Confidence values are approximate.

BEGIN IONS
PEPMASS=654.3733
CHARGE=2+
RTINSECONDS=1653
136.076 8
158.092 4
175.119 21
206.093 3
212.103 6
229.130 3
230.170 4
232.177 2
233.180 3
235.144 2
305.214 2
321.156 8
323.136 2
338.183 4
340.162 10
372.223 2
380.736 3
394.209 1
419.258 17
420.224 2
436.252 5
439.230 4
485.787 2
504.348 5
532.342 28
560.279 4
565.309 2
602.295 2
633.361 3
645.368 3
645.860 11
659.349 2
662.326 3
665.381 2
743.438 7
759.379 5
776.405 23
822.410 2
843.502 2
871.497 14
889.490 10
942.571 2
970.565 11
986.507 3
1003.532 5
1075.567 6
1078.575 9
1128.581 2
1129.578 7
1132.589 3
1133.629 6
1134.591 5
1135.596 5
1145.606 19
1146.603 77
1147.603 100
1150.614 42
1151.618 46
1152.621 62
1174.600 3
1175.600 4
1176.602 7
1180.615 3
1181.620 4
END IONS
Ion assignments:
175.119,y1
338.183,y2
565.309,y4
776.405,y6
889.490,y7
419.258,b1
532.342,b2
743.438,b4
871.497,b5
970.565,b6
1133.629,b7
158.092,y1-NH3
321.156,y2-NH3
420.224,y3-NH3
662.326,y5-NH3
759.379,y6-NH3
504.348,a2
843.502,a5
942.571,a6
645.368,precursor-H2O(2+)
645.860,precursor-NH3(2+)
340.162,internal PNQ
439.230,internal PNQV
602.295,internal PNQVY
136.076,imm(Y)
305.214,intact tag
Potential peptides: {"[+304.2071]-NLPNQVYR": "almost certain"}
Molecular formula: C52[13C]7H95N15[15N]2O16 | Share of listed intensity explained: 31% | Cleavages seen: 6 of 7 | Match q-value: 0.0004 | Protein: Septin-7 (Septin7, O55131) | Neutral mass: 1306.732 Da | Termini: one end was not made by the enzyme | Order not shown by the fragments: P3-N4

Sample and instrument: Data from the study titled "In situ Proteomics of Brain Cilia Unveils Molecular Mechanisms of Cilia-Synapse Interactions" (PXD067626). Derived from Mus musculus. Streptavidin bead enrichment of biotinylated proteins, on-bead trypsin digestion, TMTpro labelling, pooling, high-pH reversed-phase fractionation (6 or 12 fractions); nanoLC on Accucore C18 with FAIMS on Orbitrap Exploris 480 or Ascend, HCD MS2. Experimental condition: extract: streptavidin-enriched biotinylated proteins; fraction: fraction 6. Digestion protease: trypsin. The method of fragmentation was HCD.